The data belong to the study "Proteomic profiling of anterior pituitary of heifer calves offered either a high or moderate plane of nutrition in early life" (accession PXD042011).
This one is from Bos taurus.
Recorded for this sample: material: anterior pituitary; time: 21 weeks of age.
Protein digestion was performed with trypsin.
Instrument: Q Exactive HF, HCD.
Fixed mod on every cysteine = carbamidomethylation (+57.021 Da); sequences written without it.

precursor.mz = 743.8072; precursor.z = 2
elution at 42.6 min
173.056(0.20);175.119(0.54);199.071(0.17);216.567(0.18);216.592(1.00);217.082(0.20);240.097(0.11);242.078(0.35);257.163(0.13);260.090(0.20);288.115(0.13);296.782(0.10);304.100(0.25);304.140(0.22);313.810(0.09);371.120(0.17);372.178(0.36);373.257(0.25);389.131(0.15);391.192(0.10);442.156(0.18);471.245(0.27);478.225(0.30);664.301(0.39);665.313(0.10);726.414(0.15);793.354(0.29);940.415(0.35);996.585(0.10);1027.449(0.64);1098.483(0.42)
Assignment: DGSEASFEWSSER (prob. 99%)
Modifications: none
Chemical formula: C62H87N17O26
Monoisotopic mass: 1485.6008 Da
Explained intensity: 58%
Backbone bonds with an ion: 10 of 12
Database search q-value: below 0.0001
Ions assigned:
y1: 175.119
y3: 391.192
y4: 478.225
y5: 664.301
y6: 793.354
y7: 940.415
y8: 1027.449
y9: 1098.483
b2: 173.056
b3: 260.090
b4: 389.131
b3-H2O: 242.078
b4-H2O: 371.120
b5-H2O: 442.156
SE-H2O internal: 199.071
SE internal: 217.082